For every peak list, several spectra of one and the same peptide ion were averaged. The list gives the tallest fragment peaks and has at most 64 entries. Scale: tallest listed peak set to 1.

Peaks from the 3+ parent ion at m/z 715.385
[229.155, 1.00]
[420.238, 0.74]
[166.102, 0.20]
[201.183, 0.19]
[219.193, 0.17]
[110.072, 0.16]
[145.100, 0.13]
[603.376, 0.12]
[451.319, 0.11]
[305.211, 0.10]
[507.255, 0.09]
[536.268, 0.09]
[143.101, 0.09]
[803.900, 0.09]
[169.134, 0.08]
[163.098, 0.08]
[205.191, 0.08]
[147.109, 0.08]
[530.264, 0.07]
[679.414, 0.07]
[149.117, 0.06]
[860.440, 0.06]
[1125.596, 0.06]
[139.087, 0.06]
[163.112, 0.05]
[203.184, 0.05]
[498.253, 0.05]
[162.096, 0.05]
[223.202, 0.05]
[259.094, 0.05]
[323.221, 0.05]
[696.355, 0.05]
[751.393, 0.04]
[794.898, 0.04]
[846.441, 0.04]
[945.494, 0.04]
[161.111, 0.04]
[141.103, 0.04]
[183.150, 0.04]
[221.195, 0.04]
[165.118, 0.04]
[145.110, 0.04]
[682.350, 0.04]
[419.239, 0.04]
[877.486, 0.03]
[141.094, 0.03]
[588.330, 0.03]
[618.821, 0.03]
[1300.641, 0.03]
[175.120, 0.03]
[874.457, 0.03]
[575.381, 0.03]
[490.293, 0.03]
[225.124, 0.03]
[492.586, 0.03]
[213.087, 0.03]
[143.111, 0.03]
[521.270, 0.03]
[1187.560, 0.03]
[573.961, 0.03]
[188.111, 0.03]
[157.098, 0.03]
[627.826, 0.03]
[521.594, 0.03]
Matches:
1) [+304.2054]-DPATGQAHTAHTNLPVPL - 99%
PTMs: an iTRAQ 8-plex tag on the N-terminus
Formula: C87[13C]7H150N27[15N]O29
Calculated monoisotopic mass: 2143.1329 Da
Backbone bonds with an ion: 9 of 17
Protein match: 2,3-bisphosphoglycerate-independent phosphoglycerate mutase (gpmI, P37689)
Location: 453-470
Interpreted peaks:
[229.155, 1.00] "y2"
[420.238, 0.74] "b1"
[166.102, 0.20] "unknown"
[201.183, 0.19] "unknown"
[219.193, 0.17] "unknown"
[110.072, 0.16] "immonium H"
[145.100, 0.13] "unknown"
[603.376, 0.12] "unknown"
[451.319, 0.11] "unknown"
[305.211, 0.10] "intact tag"
[507.255, 0.09] "unknown"
[536.268, 0.09] "unknown"
[143.101, 0.09] "unknown"
[803.900, 0.09] "b13++"
[169.134, 0.08] "unknown"
[163.098, 0.08] "unknown"
[205.191, 0.08] "unknown"
[147.109, 0.08] "unknown"
[530.264, 0.07] "unknown"
[679.414, 0.07] "unknown"
[149.117, 0.06] "unknown"
[860.440, 0.06] "b14++"
[1125.596, 0.06] "unknown"
[139.087, 0.06] "unknown"
[163.112, 0.05] "unknown"
[203.184, 0.05] "unknown"
[498.253, 0.05] "unknown"
[162.096, 0.05] "unknown"
[223.202, 0.05] "unknown"
[259.094, 0.05] "unknown"
[323.221, 0.05] "unknown"
[696.355, 0.05] "b11++"
[751.393, 0.04] "unknown"
[794.898, 0.04] "b13-H2O++"
[846.441, 0.04] "unknown"
[945.494, 0.04] "b7"
[161.111, 0.04] "unknown"
[141.103, 0.04] "unknown"
[183.150, 0.04] "unknown"
[221.195, 0.04] "unknown"
[165.118, 0.04] "unknown"
[145.110, 0.04] "unknown"
[682.350, 0.04] "unknown"
[419.239, 0.04] "unknown"
[877.486, 0.03] "unknown"
[141.094, 0.03] "unknown"
[588.330, 0.03] "b3"
[618.821, 0.03] "b10-H2O++"
[1300.641, 0.03] "unknown"
[175.120, 0.03] "unknown"
[874.457, 0.03] "b6"
[575.381, 0.03] "unknown"
[490.293, 0.03] "unknown"
[225.124, 0.03] "unknown"
[492.586, 0.03] "unknown"
[213.087, 0.03] "unknown"
[143.111, 0.03] "unknown"
[521.270, 0.03] "unknown"
[1187.560, 0.03] "unknown"
[573.961, 0.03] "unknown"
[188.111, 0.03] "unknown"
[157.098, 0.03] "unknown"
[627.826, 0.03] "b10++"
[521.594, 0.03] "unknown"

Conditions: Organism: Escherichia coli. Fragmentation mode: HCD.